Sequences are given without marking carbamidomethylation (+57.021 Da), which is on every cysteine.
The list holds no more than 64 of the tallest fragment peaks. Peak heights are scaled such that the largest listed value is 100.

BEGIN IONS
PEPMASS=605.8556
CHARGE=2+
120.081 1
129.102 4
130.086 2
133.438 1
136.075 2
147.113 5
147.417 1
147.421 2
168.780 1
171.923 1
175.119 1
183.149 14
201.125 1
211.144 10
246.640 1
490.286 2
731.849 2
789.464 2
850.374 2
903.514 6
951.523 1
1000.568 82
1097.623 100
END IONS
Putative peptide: LPPNSLVETLK
Confidence: 99%
Alternative assignments: nothing close
Calculated mass: 1209.6969 Da | Mass error: -0.2 ppm | Explained intensity: 93% | Taxon: Trichoplusia ni
Peaks accounted for: 129.102: y1-H2O, 130.086: y1-NH3, 147.113: y1, 183.149: a2, 201.125: int(SL), 211.144: b2, 490.286: y4, 789.464: y7, 903.514: y8, 1000.568: y9, 1097.623: y10

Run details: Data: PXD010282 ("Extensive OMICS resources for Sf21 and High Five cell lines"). Species listed for the study: Spodoptera frugiperda and Trichoplusia ni. Recorded for this sample: strain: High Five; material: cells; extract: tryptic peptides, high pH reversed-phase prefractionated; method: MaxQuant Andromeda peak list, HCD FTMS. Protein digestion was performed with trypsin. Fragment peaks have been charge-reduced to 1+ wherever their charge could be determined.